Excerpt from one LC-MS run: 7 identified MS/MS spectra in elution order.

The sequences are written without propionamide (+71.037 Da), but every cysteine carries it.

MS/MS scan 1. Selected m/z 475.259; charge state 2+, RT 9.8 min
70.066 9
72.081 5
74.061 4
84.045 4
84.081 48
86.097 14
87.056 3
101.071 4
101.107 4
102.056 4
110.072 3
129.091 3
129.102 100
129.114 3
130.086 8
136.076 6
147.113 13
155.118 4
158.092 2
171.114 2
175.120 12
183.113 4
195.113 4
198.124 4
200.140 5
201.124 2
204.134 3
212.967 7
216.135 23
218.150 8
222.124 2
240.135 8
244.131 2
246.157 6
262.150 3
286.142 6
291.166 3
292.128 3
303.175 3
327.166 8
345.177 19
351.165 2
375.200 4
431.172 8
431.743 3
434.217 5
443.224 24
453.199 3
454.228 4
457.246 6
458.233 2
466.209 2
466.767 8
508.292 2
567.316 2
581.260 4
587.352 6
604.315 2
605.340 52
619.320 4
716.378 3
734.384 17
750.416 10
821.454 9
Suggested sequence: SKEPAYVR (prob. 99%)
PTMs: none | Monoisotopic mass: 948.5029 Da | Share of listed intensity explained: 41% | Measured neutral mass: 948.503 Da
Peak assignments:
70.066 9 P immonium
72.081 5 V immonium
74.061 4 ?
84.045 4 E-H2O immonium
84.081 48 K-NH3 immonium
86.097 14 ?
87.056 3 ?
101.071 4 ?
101.107 4 K immonium
102.056 4 E immonium
110.072 3 ?
129.091 3 ?
129.102 100 ?
129.114 3 R immonium
130.086 8 ?
136.076 6 Y immonium
147.113 13 ?
155.118 4 ?
158.092 2 y1-NH3
171.114 2 ?
175.120 12 y1
183.113 4 ?
195.113 4 ?
198.124 4 b2-H2O
200.140 5 ?
201.124 2 ?
204.134 3 ?
212.967 7 ?
216.135 23 b2
218.150 8 ?
222.124 2 ?
240.135 8 ?
244.131 2 ?
246.157 6 ?
262.150 3 ?
286.142 6 ?
291.166 3 ?
292.128 3 ?
303.175 3 y5++
327.166 8 b3-H2O
345.177 19 b3
351.165 2 ?
375.200 4 ?
431.172 8 ?
431.743 3 y7++
434.217 5 ?
443.224 24 ?
453.199 3 ?
454.228 4 ?
457.246 6 ?
458.233 2 ?
466.209 2 ?
466.767 8 ?
508.292 2 y4
567.316 2 ?
581.260 4 ?
587.352 6 ?
604.315 2 ?
605.340 52 y5
619.320 4 ?
716.378 3 y6-H2O
734.384 17 y6
750.416 10 ?
821.454 9 ?
Apparently also in the isolation window: KAYGQALAK (2+, m/z 475.28): 147.11 -> y1, 200.14 -> b2, 218.15 -> y2, 587.35 -> y6, 619.32 -> b6, 750.42 -> y7, 821.45 -> y8

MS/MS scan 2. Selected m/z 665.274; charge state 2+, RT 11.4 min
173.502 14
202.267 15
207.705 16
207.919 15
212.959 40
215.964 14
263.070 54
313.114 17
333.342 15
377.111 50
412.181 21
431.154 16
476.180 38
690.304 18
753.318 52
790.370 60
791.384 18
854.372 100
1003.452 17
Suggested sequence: M[Oxidation]DNVTGGM[Oxidation]ETSR (prob. 90%)
PTMs: oxidation on M1 and oxidation on M8 | Monoisotopic mass: 1328.5337 Da | Share of listed intensity explained: 66% | Measured neutral mass: 1328.533 Da
Peak assignments:
173.502 14 ?
202.267 15 ?
207.705 16 ?
207.919 15 ?
212.959 40 ?
215.964 14 ?
263.070 54 b2
313.114 17 b3-CH4SO
333.342 15 ?
377.111 50 b3
412.181 21 b4-CH4SO
431.154 16 ?
476.180 38 b4
690.304 18 ?
753.318 52 y7
790.370 60 y8-CH4SO
791.384 18 ?
854.372 100 y8
1003.452 17 ?

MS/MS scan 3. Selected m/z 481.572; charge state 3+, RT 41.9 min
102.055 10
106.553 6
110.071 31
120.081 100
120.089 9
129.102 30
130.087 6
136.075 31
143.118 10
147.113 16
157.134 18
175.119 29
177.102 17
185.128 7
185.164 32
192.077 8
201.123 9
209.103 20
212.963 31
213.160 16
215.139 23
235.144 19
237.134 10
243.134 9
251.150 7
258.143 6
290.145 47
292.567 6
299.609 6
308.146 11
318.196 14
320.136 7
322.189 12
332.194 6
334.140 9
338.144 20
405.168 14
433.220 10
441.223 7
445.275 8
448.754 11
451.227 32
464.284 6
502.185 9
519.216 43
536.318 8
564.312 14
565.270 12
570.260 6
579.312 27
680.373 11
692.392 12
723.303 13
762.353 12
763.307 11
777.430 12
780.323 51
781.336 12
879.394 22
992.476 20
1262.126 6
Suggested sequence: LEAHLVGGFNDDR (prob. 99%)
PTMs: none | Monoisotopic mass: 1441.6950 Da | Share of listed intensity explained: 62% | Measured neutral mass: 1441.694 Da
Peak assignments:
102.055 10 E immonium
106.553 6 ?
110.071 31 H immonium
120.081 100 F immonium
120.089 9 ?
129.102 30 ?
130.087 6 ?
136.075 31 ?
143.118 10 ?
147.113 16 ?
157.134 18 ?
175.119 29 y1
177.102 17 ?
185.128 7 ?
185.164 32 int LV-CO
192.077 8 ?
201.123 9 ?
209.103 20 int AH
212.963 31 ?
213.160 16 int LV
215.139 23 a2
235.144 19 ?
237.134 10 ?
243.134 9 b2
251.150 7 int HL
258.143 6 ?
290.145 47 y2
292.567 6 ?
299.609 6 ?
308.146 11 ?
318.196 14 ?
320.136 7 int EAH-H2O
322.189 12 int AHL
332.194 6 b6++
334.140 9 ?
338.144 20 int EAH
405.168 14 y3
433.220 10 b4-H2O
441.223 7 ?
445.275 8 ?
448.754 11 ?
451.227 32 b4
464.284 6 ?
502.185 9 y4-NH3
519.216 43 y4
536.318 8 a5
564.312 14 b5
565.270 12 y10++
570.260 6 ?
579.312 27 ?
680.373 11 ?
692.392 12 ?
723.303 13 y6
762.353 12 ?
763.307 11 y7-NH3
777.430 12 b8
780.323 51 y7
781.336 12 ?
879.394 22 y8
992.476 20 y9
1262.126 6 ?

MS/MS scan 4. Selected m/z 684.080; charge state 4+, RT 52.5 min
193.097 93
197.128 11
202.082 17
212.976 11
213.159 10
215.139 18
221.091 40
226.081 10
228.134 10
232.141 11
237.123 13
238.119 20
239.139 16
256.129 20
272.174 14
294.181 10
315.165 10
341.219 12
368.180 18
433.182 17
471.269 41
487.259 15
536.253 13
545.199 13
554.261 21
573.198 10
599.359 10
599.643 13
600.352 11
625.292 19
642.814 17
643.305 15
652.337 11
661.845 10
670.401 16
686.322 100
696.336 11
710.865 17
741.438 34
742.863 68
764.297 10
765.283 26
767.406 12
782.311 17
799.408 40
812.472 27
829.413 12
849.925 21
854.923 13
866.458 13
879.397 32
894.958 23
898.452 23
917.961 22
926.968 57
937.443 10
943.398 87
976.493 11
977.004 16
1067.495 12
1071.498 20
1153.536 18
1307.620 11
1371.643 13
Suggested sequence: GYENGNFVGPTIISNVKPNM[Oxidation]TCYK (prob. 90%)
PTMs: oxidation on M20 | Monoisotopic mass: 2732.2938 Da | Share of listed intensity explained: 63% | Measured neutral mass: 2732.291 Da
Peak assignments:
193.097 93 a2
197.128 11 int TI-H2O
202.082 17 int SN
212.976 11 ?
213.159 10 ?
215.139 18 int TI
221.091 40 b2
226.081 10 ?
228.134 10 ?
232.141 11 ?
237.123 13 ?
238.119 20 int GPT-H2O
239.139 16 ?
256.129 20 int GPT
272.174 14 ?
294.181 10 ?
315.165 10 int ISN
341.219 12 ?
368.180 18 ?
433.182 17 int NGNF
471.269 41 ?
487.259 15 ?
536.253 13 y8++
545.199 13 ?
554.261 21 ?
573.198 10 ?
599.359 10 ?
599.643 13 ?
600.352 11 ?
625.292 19 ?
642.814 17 y10++
643.305 15 ?
652.337 11 ?
661.845 10 ?
670.401 16 ?
686.322 100 y11++
696.336 11 ?
710.865 17 y12-CH4SO++
741.438 34 ?
742.863 68 y12++
764.297 10 b7-H2O
765.283 26 b7-NH3
767.406 12 y13-CH4SO++
782.311 17 b7
799.408 40 y13++
812.472 27 ?
829.413 12 ?
849.925 21 y14++
854.923 13 ?
866.458 13 y15-CH4SO++
879.397 32 y7-CH4SO
894.958 23 ?
898.452 23 y15++
917.961 22 y16-H2O++
926.968 57 y16++
937.443 10 ?
943.398 87 y7
976.493 11 y17++
977.004 16 ?
1067.495 12 ?
1071.498 20 y8
1153.536 18 y9-NH3
1307.620 11 ?
1371.643 13 y11

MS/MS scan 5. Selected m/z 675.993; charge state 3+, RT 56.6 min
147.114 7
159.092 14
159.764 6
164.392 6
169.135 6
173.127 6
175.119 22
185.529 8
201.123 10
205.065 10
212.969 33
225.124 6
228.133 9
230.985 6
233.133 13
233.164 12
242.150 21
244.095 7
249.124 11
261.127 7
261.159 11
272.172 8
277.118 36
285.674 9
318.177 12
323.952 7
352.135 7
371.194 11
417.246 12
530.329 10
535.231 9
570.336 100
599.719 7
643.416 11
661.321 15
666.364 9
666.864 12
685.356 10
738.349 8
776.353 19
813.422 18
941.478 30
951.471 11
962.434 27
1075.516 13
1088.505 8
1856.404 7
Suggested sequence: LQEYGSIFM[Oxidation]GAQDPGLQR (prob. 90%)
PTMs: oxidation on M9 | Monoisotopic mass: 2024.9626 Da | Share of listed intensity explained: 38% | Measured neutral mass: 2024.957 Da
Peak assignments:
147.114 7 ?
159.092 14 ?
159.764 6 ?
164.392 6 ?
169.135 6 ?
173.127 6 ?
175.119 22 y1
185.529 8 ?
201.123 10 ?
205.065 10 ?
212.969 33 ?
225.124 6 b2-NH3
228.133 9 ?
230.985 6 ?
233.133 13 ?
233.164 12 ?
242.150 21 b2
244.095 7 ?
249.124 11 ?
261.127 7 ?
261.159 11 ?
272.172 8 ?
277.118 36 ?
285.674 9 y5++
318.177 12 ?
323.952 7 ?
352.135 7 int FM[Oxidation]G
371.194 11 b3
417.246 12 ?
530.329 10 ?
535.231 9 ?
570.336 100 y5
599.719 7 ?
643.416 11 ?
661.321 15 ?
666.364 9 ?
666.864 12 ?
685.356 10 y6
738.349 8 y14-NH3++
776.353 19 ?
813.422 18 y7
941.478 30 y9
951.471 11 ?
962.434 27 ?
1075.516 13 ?
1088.505 8 y10
1856.404 7 ?

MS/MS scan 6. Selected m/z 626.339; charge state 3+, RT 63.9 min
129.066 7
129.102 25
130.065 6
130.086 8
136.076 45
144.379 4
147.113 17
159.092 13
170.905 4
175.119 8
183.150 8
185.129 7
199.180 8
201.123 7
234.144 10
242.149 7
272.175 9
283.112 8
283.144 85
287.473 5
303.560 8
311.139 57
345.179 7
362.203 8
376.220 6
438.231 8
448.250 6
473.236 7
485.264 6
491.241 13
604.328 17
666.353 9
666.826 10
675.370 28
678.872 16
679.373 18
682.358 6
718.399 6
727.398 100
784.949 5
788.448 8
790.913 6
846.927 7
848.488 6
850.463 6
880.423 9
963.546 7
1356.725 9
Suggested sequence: YFIPPDKDLLALEQSK (prob. 99%)
PTMs: none | Monoisotopic mass: 1875.9982 Da | Share of listed intensity explained: 73% | Measured neutral mass: 1875.995 Da
Peak assignments:
129.066 7 ?
129.102 25 y1-H2O
130.065 6 ?
130.086 8 y1-NH3
136.076 45 Y immonium
144.379 4 ?
147.113 17 y1
159.092 13 ?
170.905 4 ?
175.119 8 ?
183.150 8 ?
185.129 7 int LA
199.180 8 ?
201.123 7 ?
234.144 10 y2
242.149 7 ?
272.175 9 ?
283.112 8 ?
283.144 85 a2
287.473 5 ?
303.560 8 ?
311.139 57 b2
345.179 7 y3-NH3
362.203 8 y3
376.220 6 ?
438.231 8 int PPDK
448.250 6 ?
473.236 7 y4-H2O
485.264 6 y13+++
491.241 13 y4
604.328 17 y5
666.353 9 ?
666.826 10 ?
675.370 28 y6
678.872 16 y12++
679.373 18 y12++ iso1
682.358 6 ?
718.399 6 y13-H2O++
727.398 100 y13++
784.949 5 ?
788.448 8 y7
790.913 6 ?
846.927 7 ?
848.488 6 ?
850.463 6 ?
880.423 9 ?
963.546 7 ?
1356.725 9 y12

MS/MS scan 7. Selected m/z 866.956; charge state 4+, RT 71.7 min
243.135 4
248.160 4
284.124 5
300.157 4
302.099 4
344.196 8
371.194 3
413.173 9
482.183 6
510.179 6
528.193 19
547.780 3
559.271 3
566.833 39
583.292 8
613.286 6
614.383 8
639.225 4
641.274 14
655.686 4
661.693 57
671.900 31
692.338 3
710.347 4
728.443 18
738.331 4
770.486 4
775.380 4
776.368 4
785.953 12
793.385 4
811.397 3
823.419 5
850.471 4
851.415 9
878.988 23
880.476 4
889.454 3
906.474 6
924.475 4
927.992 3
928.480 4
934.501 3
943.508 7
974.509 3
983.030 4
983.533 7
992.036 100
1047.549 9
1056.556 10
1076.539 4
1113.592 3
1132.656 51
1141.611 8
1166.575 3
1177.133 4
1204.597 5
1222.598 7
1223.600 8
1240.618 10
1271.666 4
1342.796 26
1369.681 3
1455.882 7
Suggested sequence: LTFFNSTLSTAGLEPEGEDLPIPGAHRPGVITK (prob. 99%)
PTMs: none | Monoisotopic mass: 3463.7987 Da | Share of listed intensity explained: 83% | Measured neutral mass: 3463.795 Da
Peak assignments:
243.135 4 int LE
248.160 4 y2
284.124 5 int PEG
300.157 4 int GLE
302.099 4 int GED
344.196 8 b3-H2O
371.194 3 int AGLE
413.173 9 ?
482.183 6 ?
510.179 6 ?
528.193 19 int PEGED
547.780 3 ?
559.271 3 ?
566.833 39 y11++
583.292 8 ?
613.286 6 ?
614.383 8 y6
639.225 4 ?
641.274 14 int PEGEDL
655.686 4 ?
661.693 57 y19+++
671.900 31 y13++
692.338 3 b6-H2O
710.347 4 b6
728.443 18 y14++
738.331 4 ?
770.486 4 y7
775.380 4 ?
776.368 4 ?
785.953 12 y15++
793.385 4 b7-H2O
811.397 3 b7
823.419 5 ?
850.471 4 y16++
851.415 9 ?
878.988 23 y17++
880.476 4 ?
889.454 3 ?
906.474 6 b8-H2O
924.475 4 b8
927.992 3 ?
928.480 4 ?
934.501 3 y18-H2O++
943.508 7 y18++
974.509 3 ?
983.030 4 y19-H2O++
983.533 7 y19-H2O++ iso1
992.036 100 y19++
1047.549 9 y20-H2O++
1056.556 10 y20++
1076.539 4 ?
1113.592 3 ?
1132.656 51 y11
1141.611 8 y22++
1166.575 3 b11-NH3
1177.133 4 y23++
1204.597 5 ?
1222.598 7 b12-H2O
1223.600 8 b12-NH3
1240.618 10 b12
1271.666 4 ?
1342.796 26 y13
1369.681 3 ?
1455.882 7 y14

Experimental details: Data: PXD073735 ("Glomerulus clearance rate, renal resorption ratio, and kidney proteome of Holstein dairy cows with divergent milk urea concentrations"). Material from Bos taurus was analysed. The sample: strain: German Holstein; material: kidney cortex and medulla; medium: total mixed ration, 15% crude protein. Digestion was done with trypsin. Instrument of acquisition: Q Exactive HF.